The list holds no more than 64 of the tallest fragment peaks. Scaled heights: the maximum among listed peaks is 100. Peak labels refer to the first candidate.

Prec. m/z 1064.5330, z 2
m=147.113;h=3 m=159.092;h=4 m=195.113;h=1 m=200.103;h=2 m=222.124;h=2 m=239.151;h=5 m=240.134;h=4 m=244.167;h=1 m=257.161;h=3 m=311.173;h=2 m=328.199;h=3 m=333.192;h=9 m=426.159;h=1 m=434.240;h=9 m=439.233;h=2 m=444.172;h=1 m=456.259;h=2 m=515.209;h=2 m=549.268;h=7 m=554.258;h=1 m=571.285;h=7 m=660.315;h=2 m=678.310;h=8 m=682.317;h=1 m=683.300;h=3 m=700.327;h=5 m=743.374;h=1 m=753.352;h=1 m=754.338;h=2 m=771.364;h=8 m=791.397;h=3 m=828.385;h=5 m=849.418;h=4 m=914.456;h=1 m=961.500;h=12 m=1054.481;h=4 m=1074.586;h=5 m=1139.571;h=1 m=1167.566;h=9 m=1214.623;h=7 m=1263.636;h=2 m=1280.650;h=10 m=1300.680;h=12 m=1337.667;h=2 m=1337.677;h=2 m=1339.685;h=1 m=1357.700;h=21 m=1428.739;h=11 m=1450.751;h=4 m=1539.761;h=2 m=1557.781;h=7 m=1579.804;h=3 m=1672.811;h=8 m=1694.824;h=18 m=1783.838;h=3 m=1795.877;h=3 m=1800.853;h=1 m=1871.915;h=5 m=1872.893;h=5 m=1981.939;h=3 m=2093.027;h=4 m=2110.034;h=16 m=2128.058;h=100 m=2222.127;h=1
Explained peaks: 147.113 (y(1)), 159.092 (imm(W)), 200.103 (internal-QA), 239.151 (b(2)-H2O), 240.134 (b(2)-NH3), 257.161 (b(2)), 311.173 (b(3)-NH3), 328.199 (b(3)), 333.192 (y(2)), 434.240 (y(3)), 439.233 (b(4)-NH3), 444.172 (internal-AQDE), 456.259 (b(4)), 549.268 (y(4)), 554.258 (b(5)-NH3), 571.285 (b(5)), 678.310 (y(5)), 682.317 (b(6)-H2O), 683.300 (b(6)-NH3), 700.327 (b(6)), 743.374 (a(7)), 753.352 (b(7)-H2O), 754.338 (b(7)-NH3), 771.364 (b(7)), 791.397 (y(6)), 828.385 (b(8)), 961.500 (y(8)), 1054.481 (b(10)), 1074.586 (y(9)), 1139.571 (a(11)), 1167.566 (b(11)), 1280.650 (b(12)), 1300.680 (y(11)), 1337.667 (b(13)), 1339.685 (y(12)-H2O), 1357.700 (y(12)), 1428.739 (y(13)), 1450.751 (b(14)), 1539.761 (y(14)-H2O), 1557.781 (y(14)), 1579.804 (b(15)), 1672.811 (y(15)), 1694.824 (b(16)), 1783.838 (y(16)-NH3), 1795.877 (b(17)), 1800.853 (y(16)), 1871.915 (y(17)), 1981.939 (b(18)), 2128.058 (precursor)
Possible peptides:
  KQAQDEAGPEILGLEDTWK (0.99)
Modifications: none; Molecular formula: C93H146N24O33; Backbone bonds with an ion: 16 of 18; Organism: Sordaria macrospora; Measured neutral mass: 2127.051 Da

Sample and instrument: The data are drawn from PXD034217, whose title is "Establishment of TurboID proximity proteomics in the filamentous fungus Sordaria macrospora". The sample analysed here came from Sordaria macrospora. Sample conditions: material: mycelium; medium: Sordaria Westergaard's medium with 50 nM biotin and 40 mg/L arginine; time: 4 days growth; treatment: biotin boost 10 µM, 30 min; extract: biotin affinity purification (Strep-Tactin). Digestion protease: trypsin. Source instrument: Q Exactive HF. Peaks come from MaxQuant's processed lists, in which most multiply charged fragments are given as 1+.